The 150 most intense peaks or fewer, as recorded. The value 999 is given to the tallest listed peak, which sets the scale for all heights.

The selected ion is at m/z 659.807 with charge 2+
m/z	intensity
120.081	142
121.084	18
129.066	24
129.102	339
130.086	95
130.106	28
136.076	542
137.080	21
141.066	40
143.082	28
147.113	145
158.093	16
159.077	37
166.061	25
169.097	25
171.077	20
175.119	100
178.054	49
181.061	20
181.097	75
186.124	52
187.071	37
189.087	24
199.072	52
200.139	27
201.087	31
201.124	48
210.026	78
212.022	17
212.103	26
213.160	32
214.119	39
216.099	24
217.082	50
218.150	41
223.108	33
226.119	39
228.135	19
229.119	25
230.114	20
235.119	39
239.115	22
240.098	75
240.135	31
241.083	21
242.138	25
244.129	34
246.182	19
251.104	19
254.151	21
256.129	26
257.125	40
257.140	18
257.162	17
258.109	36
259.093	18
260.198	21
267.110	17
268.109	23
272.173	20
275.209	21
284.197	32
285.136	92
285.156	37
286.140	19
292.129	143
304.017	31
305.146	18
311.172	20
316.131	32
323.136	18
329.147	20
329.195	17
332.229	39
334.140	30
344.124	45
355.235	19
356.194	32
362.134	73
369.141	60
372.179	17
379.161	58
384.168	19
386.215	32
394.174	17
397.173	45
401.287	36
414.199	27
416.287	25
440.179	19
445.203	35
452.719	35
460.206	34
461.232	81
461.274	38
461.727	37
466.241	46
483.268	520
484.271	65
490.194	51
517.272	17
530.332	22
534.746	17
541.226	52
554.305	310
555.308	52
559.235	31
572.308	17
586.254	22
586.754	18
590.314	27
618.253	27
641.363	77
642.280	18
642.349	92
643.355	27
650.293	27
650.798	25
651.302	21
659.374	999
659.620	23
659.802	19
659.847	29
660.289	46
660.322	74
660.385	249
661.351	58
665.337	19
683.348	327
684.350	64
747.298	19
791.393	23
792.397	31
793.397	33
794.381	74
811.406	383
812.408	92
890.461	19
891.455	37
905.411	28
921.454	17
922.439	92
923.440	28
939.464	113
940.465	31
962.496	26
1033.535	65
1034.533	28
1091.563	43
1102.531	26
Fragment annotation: 136.076 = imm Y, 137.080 = imm Y 13C, 158.093 = y1-NH3+, 169.097 = int. AP, 175.119 = y1+, 189.087 = a2+, 199.072 = b2-H2O+, 201.087 = int. EA, 212.103 = int. PGG, 217.082 = b2+, 223.108 = int. SY-CO, 226.119 = int. APG, 230.114 = int. QE-CO, 240.098 = int. QE-H2O, 251.104 = int. SY, 257.125 = int. QQ, 258.109 = int. QE, 272.173 = y2+, 292.129 = int. YQ, 329.147 = int. QEA, 329.195 = y3+, 362.134 = b3-H2O+, 379.161 = int. SYQ, 386.215 = y4+, 461.232 = y9-H2O++, 461.727 = y9-NH3++, 466.241 = y5-NH3+, 483.268 = y5+, 484.271 = y5+ 13C, 490.194 = b4-H2O+, 554.305 = y6+, 555.308 = y6+ 13C, 618.253 = b5-H2O+, 659.802 = prec++, 665.337 = y7-H2O+, 683.348 = y7+, 684.350 = y7+ 13C, 747.298 = b6-H2O+, 793.397 = y8-H2O+, 794.381 = y8-NH3+, 811.406 = y8+, 812.408 = y8+ 13C, 921.454 = y9-H2O+, 922.439 = y9-NH3+, 923.440 = y9-NH3+ 13C, 939.464 = y9+, 940.465 = y9+ 13C, 1102.531 = y10+
Call: ESYQQEAPGGPR [near certain, 99%]
Modified residues: none | Monoisotopic mass: 1317.5949 Da | Bond coverage: 10 of 11 | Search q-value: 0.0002 | Protein match: Piwi-like protein 3 (PIWIL3, Q7Z3Z3) | Organism: Homo sapiens | Residues the ladder does not order: E1-S2

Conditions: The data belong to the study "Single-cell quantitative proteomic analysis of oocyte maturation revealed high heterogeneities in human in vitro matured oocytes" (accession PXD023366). The sample derives from Homo sapiens. Sample details: material: oocyte (single cell); time: germinal vesicle stage; treatment: none (immature). Digest: trypsin. Acquisition: HCD on Q Exactive HF.